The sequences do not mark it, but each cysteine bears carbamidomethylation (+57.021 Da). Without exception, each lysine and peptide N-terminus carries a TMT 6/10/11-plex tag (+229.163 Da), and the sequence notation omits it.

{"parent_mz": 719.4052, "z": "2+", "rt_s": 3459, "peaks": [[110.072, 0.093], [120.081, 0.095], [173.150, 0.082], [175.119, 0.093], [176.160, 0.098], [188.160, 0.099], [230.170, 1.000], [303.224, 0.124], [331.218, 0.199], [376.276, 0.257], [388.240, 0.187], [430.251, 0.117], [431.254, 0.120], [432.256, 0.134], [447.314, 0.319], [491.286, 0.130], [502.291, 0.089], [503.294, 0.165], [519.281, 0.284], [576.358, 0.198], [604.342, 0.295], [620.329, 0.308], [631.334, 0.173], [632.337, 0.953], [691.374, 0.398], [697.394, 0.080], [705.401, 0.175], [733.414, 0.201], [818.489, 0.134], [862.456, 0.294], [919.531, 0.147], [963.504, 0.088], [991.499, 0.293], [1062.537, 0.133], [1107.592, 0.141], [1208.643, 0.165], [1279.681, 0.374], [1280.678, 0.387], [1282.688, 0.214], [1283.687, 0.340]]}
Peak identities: tag ion at 230.170; a1 at 303.224; b1 at 331.218; y1 at 376.276; b2 at 388.240; y2 at 447.314; a3 at 491.286; b3 at 519.281; y3 at 576.358; b4 at 620.329; y4 at 705.401; b5 at 733.414; y5 at 818.489; b6 at 862.456; y6 at 919.531; a7 at 963.504; b7 at 991.499; b8 at 1062.537; y8 at 1107.592
Likeliest peptide: TGMTLEEAK
Estimated confidence: 0.99
PTMs: only the fixed ones
Molecular formula: C56[13C]8H110N12[15N]2O20S
Error: +0.5 ppm
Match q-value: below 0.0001

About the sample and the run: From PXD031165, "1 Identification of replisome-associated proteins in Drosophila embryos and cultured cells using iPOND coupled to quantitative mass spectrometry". Sample organism: Drosophila melanogaster. Conditions of this sample: extract: iPOND streptavidin pull-down of EdU-labelled nascent chromatin; multiplexed conditions: EdU pulse and thymidine chase replicates. The protein sample was treated with trypsin for digestion. Fragment ions were generated by HCD.